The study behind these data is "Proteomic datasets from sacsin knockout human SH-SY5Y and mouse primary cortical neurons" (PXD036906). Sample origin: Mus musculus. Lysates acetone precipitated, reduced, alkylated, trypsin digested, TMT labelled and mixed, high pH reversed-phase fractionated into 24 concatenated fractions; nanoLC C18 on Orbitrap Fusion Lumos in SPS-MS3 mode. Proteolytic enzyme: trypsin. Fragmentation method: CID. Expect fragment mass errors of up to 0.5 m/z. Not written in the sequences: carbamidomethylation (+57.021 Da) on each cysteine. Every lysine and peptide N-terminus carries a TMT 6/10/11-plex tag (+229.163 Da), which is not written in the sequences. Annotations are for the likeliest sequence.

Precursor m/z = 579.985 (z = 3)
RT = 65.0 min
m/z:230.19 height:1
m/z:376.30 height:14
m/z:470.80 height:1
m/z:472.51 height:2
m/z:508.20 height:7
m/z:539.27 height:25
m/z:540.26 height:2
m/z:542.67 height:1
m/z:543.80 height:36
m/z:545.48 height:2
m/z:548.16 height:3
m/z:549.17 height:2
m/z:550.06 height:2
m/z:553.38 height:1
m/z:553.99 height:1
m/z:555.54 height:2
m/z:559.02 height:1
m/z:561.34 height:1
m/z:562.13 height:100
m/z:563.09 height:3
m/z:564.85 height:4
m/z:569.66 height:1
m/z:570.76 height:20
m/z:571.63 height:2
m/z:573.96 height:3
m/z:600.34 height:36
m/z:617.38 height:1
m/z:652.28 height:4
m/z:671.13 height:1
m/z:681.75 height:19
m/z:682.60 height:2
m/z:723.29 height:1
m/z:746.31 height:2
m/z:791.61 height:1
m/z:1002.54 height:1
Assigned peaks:
376.30  y1
539.27  y2
652.28  y3
562.13  y8^2+
472.51  b6^2+
508.20  b7^2+
543.80  b8^2+
600.34  b9^2+
681.75  b10^2+
573.96  precursor-H2O^3+
540.26  y2 iso1
Top candidate: QEEQAEAALYK
Assignment confidence: 0.99
Elemental formula: C71[13C]8H126N16[15N]2O25 | From protein: Mast/stem cell growth factor receptor Kit (Kit, P05532) | Protein's organism: Mus musculus | Residues the ladder does not order: Q1-E3, Q4-E6